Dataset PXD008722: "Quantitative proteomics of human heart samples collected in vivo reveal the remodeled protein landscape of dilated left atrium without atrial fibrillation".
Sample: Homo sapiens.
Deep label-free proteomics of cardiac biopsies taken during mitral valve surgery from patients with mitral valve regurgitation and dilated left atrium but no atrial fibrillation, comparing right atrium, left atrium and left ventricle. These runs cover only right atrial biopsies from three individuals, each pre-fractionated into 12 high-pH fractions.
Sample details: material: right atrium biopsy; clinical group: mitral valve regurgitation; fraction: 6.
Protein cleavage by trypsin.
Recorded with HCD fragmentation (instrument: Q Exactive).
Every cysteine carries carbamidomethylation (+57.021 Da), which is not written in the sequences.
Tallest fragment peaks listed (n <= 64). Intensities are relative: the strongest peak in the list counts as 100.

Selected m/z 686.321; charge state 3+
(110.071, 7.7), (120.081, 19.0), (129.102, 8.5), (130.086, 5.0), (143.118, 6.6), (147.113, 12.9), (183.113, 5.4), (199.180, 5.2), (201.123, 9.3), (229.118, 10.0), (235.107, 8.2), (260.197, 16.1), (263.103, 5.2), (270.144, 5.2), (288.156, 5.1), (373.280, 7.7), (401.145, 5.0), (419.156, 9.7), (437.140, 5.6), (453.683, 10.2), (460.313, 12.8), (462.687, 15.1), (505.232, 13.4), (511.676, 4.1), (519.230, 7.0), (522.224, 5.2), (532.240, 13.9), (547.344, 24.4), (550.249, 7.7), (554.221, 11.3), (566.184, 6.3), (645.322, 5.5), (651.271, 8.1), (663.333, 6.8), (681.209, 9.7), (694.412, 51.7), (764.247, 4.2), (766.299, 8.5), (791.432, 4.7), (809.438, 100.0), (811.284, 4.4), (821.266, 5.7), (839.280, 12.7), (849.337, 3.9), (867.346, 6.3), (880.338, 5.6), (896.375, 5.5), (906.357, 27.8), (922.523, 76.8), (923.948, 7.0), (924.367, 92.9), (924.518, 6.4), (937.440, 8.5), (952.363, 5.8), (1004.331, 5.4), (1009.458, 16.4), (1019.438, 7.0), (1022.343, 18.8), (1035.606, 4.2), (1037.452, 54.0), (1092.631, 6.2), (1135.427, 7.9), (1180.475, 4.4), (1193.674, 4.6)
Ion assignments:
147.113 y1
260.197 y2
373.280 y3
460.313 y4
547.344 y5
694.412 y6
809.438 y7
922.523 y8
1035.606 y9
1092.631 y10
1193.674 y11
201.123 b2
1022.343 b9
511.676 b9^2+
1135.427 b10
129.102 y1-H2O
130.086 y1-NH3
791.432 y7-H2O
183.113 b2-H2O
651.271 b6-H3PO4
766.299 b7-H3PO4
867.346 b8-H3PO4
924.367 b9-H3PO4
1004.331 b9-H2O
462.687 b9-H3PO4^2+
1037.452 b10-H3PO4
519.230 b10-H3PO4^2+
288.156 a3
229.118 int(LD)
235.107 int(FS)
263.103 int(DF)
110.071 imm. H
120.081 imm. F
Candidates:
1) ISDS[Phospho]HEDTGILDFSSLLK: 70%
2) IS[Phospho]DSHEDTGILDFSSLLK: 25%
These differ only in where the modification sits.
Source protein: Myosin-binding protein C, cardiac-type (MYBPC3, Q14896)
Location: 283-300
Species: Homo sapiens